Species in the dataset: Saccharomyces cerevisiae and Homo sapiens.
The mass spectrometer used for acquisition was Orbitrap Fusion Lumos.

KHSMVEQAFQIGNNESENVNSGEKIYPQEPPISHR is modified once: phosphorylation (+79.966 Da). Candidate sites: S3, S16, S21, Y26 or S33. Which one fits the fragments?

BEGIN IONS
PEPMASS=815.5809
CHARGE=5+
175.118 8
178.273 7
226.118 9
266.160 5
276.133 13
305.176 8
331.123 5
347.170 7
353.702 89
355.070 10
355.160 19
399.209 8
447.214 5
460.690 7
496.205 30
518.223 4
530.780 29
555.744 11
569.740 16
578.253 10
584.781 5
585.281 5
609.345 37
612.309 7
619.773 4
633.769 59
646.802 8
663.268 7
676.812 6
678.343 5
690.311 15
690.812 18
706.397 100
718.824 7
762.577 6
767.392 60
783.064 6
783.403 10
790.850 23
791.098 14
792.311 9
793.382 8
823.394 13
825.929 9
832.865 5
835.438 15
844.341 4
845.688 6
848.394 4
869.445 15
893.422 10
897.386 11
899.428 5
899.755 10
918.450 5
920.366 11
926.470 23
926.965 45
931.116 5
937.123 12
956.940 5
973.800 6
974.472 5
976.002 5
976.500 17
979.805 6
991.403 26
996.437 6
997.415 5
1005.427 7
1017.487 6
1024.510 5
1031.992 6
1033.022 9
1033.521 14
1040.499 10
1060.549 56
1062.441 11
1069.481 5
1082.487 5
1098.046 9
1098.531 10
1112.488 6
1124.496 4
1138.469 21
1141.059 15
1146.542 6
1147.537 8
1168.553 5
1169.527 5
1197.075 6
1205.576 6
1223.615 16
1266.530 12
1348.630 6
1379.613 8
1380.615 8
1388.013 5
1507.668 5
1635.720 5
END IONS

Judged by b8^2+ at 496.205, b10^2+ at 633.769 and b8 at 991.403, the fit is to S3 and not to S16. What is seen for b8^2+ at 496.205, b10^2+ at 633.769 and b8 at 991.403 fits S3 and does not fit S21. S3 accounts for b8^2+ at 496.205, b10^2+ at 633.769 and b8 at 991.403, which Y26 cannot do. The peptide is KHS(ph)MVEQAFQIGNNESENVNSGEKIYPQEPPISHR, with the modification on S3.

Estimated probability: 0.99
Fragment matches:
175.118  y1
226.118  PQ internal
266.160  b2
276.133  FQ internal
305.176  y5^2+
331.123  NES internal
347.170  QAF internal
353.702  y6^2+
355.160  PQE internal
399.209  y3
447.214  b8-H3PO4^2+
460.690  b7^2+
496.205  b8^2+
518.223  YPQE internal
530.780  y9^2+
569.740  b9^2+
584.781  b10-H3PO4^2+
585.281  b10-H3PO4^2+ iso1
609.345  y5
612.309  y10^2+
633.769  b10^2+
663.268  b5
690.311  b11^2+
690.812  b11^2+ iso1
706.397  y6
718.824  b12^2+
792.311  b6
825.929  y14^2+
832.865  b14^2+
835.438  y7
848.394  b15-H3PO4^2+
869.445  y15^2+
893.422  b8-H3PO4
897.386  b15^2+
920.366  b7
926.470  y16^2+
926.965  y16^2+ iso1
976.002  y17^2+
991.403  b8
1005.427  b17^2+
1024.510  y18-NH3^2+
1033.022  y18^2+
1033.521  y18^2+ iso1
1040.499  b9-H3PO4
1060.549  y9
1062.441  b18^2+
1138.469  b9
1141.059  y20^2+
1168.553  b10-H3PO4
1197.075  y21-NH3^2+
1205.576  y21^2+
1223.615  y10
1266.530  b10
1379.613  b11
1380.615  b11 iso1
1507.668  b26^2+